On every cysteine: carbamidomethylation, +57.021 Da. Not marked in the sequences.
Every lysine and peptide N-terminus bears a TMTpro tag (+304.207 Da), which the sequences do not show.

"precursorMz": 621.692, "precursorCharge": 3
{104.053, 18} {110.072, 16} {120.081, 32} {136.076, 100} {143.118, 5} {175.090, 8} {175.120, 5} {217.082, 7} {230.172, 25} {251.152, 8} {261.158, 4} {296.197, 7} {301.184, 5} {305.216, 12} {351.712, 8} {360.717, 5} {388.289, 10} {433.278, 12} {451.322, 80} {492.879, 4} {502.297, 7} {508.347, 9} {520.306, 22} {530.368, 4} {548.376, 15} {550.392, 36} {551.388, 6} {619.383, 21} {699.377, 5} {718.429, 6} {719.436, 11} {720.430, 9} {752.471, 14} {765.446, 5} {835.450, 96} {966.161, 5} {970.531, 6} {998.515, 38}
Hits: {"QSVTDYLMAVK": "99%"}
Modifications: only the fixed ones
Chemical formula: C71[13C]14H141N15[15N]4O24S
Theoretical neutral mass: 1862.0469 Da
Matched intensity: 69%
Cleavages seen: 9 of 10
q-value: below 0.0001
Protein match: Phosphatidylinositol-3-phosphate phosphatase MTMR7 (Mtmr7, Q9Z2C9)
Residues: 515-525
Ion assignments: {"imm M": 104.053, "imm Y": 136.076, "int. TD": 217.082, "tag ion": 305.216, "b1": 433.278, "y1": 451.322, "b2-H2O": 502.297, "b2": 520.306, "y2": 550.392, "b3": 619.383, "b4": 720.430, "y4": 752.471, "b5": 835.450, "b6": 998.515}

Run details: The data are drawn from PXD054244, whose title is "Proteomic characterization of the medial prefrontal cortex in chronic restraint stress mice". Organism of origin: Mus musculus. Sample conditions: material: medial prefrontal cortex. The digestion used trypsin. The measurements were made on Orbitrap Fusion Lumos.